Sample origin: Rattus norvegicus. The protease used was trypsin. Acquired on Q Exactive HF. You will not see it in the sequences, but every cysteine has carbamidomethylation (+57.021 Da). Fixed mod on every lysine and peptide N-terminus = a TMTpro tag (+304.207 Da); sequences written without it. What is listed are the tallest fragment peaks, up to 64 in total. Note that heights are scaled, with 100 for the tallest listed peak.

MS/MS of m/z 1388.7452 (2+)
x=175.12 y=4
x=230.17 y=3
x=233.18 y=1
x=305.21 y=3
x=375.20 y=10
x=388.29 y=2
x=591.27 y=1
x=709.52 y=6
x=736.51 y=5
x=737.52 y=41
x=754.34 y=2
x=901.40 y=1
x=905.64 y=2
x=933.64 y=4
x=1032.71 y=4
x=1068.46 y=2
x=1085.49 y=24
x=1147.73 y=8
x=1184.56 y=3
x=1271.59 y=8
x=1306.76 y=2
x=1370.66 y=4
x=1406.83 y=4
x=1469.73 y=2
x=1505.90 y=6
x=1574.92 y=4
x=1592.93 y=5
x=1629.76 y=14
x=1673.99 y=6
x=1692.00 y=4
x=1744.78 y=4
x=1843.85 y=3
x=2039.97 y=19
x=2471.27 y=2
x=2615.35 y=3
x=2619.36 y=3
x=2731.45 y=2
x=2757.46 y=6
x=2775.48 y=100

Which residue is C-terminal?
R (arginine).

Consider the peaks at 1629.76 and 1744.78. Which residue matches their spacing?
A difference of 115.02 is observed; it matches aspartate (D), residue mass 115.03.

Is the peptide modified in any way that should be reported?
The answer is no.

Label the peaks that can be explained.
175.12: y1
305.21: intact tag
375.20: y3
591.27: y5
709.52: a1
737.52: b1
754.34: y6
901.40: y7
905.64: a3
933.64: b3
1032.71: b4
1068.46: y9-NH3
1085.49: y9
1147.73: b5
1184.56: y10
1271.59: y11
1370.66: y12
1406.83: b7
1469.73: y13
1505.90: b8
1574.92: b9-H2O
1592.93: b9
1629.76: y14
1673.99: b10-H2O
1692.00: b10
1744.78: y15
1843.85: y16
2039.97: y18

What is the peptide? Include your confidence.
KPVVDCVVSVPSFYTDAER
Conf.: almost certain

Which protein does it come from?
Heat shock 70 kDa protein 4 (Hspa4, O88600), residues 135 to 153.